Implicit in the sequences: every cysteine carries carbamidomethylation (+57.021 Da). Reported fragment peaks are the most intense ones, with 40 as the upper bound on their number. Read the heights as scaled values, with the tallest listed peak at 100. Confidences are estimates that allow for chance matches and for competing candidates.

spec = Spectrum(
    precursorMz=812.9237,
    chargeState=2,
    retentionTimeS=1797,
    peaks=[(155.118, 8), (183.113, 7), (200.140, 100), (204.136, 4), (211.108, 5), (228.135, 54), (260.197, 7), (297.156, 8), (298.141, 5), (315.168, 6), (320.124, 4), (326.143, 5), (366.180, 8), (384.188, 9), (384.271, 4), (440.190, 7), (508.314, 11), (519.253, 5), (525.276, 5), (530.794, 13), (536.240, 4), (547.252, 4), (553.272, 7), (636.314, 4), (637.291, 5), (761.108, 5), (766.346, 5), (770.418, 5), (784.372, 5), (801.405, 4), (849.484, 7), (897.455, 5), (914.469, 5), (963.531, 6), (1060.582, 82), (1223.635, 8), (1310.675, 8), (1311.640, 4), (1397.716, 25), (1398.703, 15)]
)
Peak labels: 260.197 = y2+, 508.314 = y4+, 849.484 = y7+, 963.531 = y8+, 1060.582 = y9+, 530.794 = y9++, 1223.635 = y10+, 1310.675 = y11+, 1397.716 = y12+, 228.135 = b2+, 315.168 = b3+, 211.108 = b2-NH3+, 297.156 = b3-H2O+, 298.141 = b3-NH3+, 384.188 = b4-H2O+, 547.252 = b5-H2O+, 200.140 = a2+, 440.190 = int(PNNN), 553.272 = int(PNNNI)
What it could be:
1. NISSYPNNNITFIK, 0.99
Modifications: none | Chemical formula: C73H113N19O23 | Theoretical neutral mass: 1623.8257 Da | Mass error: +4.4 ppm | Share of listed intensity explained: 76% | Bonds covered: 8 of 13 | Precursor neutral mass: 1623.833 Da

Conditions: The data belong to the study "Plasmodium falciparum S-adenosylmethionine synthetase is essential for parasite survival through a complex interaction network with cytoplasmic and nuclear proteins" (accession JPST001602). Experimental condition: organism: Plasmodium falciparum; strain: NF54; extract: streptavidin pull-down of biotinylated proteins; method: nanoLC-MS/MS Orbitrap Exploris 480 DDA positive mode. Digestion of the proteins employed trypsin. The technique used to fragment the peptides was HCD.